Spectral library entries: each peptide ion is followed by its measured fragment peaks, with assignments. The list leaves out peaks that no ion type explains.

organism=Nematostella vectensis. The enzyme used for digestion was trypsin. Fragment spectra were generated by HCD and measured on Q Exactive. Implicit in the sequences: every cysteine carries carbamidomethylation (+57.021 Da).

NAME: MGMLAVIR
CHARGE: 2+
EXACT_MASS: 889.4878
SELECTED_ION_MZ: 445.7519
Peak,mass/charge,Abundance (%),Ion
1,72.081,9,V immonium
2,86.097,100,L/I immonium
3,104.053,51,M immonium
4,161.074,4,a2
5,175.119,10,y1
6,189.069,13,b2
7,320.110,6,b3
8,387.273,4,y3
9,458.309,16,y4
10,571.392,11,y5
11,759.454,11,y7
Certainty: almost certain, 99%